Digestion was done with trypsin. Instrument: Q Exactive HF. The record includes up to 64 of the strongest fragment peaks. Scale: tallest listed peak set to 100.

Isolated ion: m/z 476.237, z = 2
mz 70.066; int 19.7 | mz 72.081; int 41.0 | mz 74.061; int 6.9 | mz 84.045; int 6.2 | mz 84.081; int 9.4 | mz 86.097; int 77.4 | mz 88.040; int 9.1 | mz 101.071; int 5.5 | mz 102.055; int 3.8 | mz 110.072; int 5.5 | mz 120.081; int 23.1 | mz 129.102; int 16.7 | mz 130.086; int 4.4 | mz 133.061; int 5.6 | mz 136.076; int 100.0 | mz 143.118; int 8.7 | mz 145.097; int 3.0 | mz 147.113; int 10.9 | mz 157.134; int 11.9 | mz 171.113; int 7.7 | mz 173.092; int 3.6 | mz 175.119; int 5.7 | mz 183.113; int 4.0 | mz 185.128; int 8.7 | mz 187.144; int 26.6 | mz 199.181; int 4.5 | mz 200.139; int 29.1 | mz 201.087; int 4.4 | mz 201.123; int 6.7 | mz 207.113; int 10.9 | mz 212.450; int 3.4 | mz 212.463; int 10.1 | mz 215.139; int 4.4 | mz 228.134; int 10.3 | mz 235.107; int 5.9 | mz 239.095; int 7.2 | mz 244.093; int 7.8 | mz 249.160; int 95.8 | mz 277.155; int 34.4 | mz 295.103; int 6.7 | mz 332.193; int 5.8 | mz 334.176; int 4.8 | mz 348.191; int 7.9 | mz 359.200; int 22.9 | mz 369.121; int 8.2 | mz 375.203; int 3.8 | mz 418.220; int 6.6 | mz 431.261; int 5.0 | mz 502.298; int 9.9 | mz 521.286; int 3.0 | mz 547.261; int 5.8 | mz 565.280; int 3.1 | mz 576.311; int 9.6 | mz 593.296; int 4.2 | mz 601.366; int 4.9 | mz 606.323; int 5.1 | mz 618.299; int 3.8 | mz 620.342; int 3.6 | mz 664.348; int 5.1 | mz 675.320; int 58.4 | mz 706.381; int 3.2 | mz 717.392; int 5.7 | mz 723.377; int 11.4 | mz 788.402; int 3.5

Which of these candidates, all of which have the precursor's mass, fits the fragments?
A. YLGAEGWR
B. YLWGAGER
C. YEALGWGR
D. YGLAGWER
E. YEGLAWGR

Answer: A
The b and y ion matches total 8 for A, 4 for B, 3 for C, 5 for D and 3 for E.

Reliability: 0.99
What each peak is:
m/z 84.05: E-H2O immonium
m/z 86.10: L/I immonium
m/z 102.06: E immonium
m/z 136.08: Y immonium
m/z 143.12: internal-LG-CO
m/z 171.11: internal-LG
m/z 173.09: internal-AE-CO
m/z 175.12: y1
m/z 201.09: internal-AE
m/z 249.16: a2
m/z 277.16: b2
m/z 334.18: b3
m/z 418.22: y3
m/z 547.26: y4
m/z 618.30: y5
m/z 675.32: y6
m/z 788.40: y7